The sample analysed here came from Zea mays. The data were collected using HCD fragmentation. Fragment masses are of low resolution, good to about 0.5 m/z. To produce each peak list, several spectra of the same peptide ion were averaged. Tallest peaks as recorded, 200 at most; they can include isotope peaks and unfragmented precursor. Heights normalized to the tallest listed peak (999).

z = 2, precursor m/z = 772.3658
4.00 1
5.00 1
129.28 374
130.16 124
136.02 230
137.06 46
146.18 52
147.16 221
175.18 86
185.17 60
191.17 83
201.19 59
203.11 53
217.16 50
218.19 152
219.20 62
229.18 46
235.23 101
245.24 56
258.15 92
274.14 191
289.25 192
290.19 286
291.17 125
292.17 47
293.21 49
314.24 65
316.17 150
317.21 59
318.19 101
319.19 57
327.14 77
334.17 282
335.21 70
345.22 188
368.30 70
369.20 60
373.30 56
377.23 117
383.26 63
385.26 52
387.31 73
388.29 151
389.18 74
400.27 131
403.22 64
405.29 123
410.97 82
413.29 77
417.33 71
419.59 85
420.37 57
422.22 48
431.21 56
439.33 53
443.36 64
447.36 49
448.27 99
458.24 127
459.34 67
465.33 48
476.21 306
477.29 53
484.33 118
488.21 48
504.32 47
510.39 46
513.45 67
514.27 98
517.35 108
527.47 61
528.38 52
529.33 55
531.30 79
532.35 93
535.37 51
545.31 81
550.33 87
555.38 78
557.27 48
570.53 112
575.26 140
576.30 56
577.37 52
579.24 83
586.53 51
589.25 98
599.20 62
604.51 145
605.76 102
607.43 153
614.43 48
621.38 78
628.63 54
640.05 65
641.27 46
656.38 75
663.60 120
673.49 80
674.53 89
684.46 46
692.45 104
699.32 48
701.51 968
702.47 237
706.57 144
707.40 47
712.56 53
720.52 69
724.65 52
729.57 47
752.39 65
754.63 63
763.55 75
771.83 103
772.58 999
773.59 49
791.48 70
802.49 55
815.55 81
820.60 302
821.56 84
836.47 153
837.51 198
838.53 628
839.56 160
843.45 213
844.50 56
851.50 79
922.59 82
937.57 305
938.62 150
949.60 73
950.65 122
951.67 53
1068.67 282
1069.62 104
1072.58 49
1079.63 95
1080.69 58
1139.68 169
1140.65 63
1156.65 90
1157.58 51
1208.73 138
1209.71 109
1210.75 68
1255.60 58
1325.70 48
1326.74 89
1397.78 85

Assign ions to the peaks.
m/z 701.51: y7
m/z 838.53: y8
m/z 129.28: y1-H2O
m/z 476.21: b5
m/z 937.57: y9
m/z 334.17: b3
m/z 1068.67: y10
m/z 702.47: y7 isotope
m/z 147.16: y1
m/z 843.45: b8
m/z 289.25: y3
m/z 1139.68: y11
m/z 839.56: y8 isotope
m/z 218.19: y2
m/z 388.29: y4
m/z 316.17: b3-H2O
m/z 938.62: y9 isotope
m/z 604.51: y6
m/z 458.24: b5-H2O
m/z 405.29: b4
m/z 663.60: y13++
m/z 377.23: a4
m/z 570.53: y11++
m/z 517.35: y5
m/z 1069.62: y10 isotope
m/z 448.27: a5
m/z 589.25: b6-H2O
m/z 1156.65: b11
m/z 1326.74: b13
m/z 1397.78: b14
m/z 191.17: a2
m/z 579.24: a6
m/z 387.31: b4-H2O
m/z 1140.65: y11 isotope
m/z 1255.60: b12
m/z 844.50: b8 isotope
m/z 477.29: b5 isotope
m/z 1157.58: b11 isotope
m/z 1325.70: y13
m/z 684.46: y7-NH3

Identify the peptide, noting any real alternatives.
MSDAAMVHPSEVAAK - very high, 99%

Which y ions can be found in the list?
y1, y2, y3, y4, y5, y6, y7, y8, y9, y10, y11 and y13.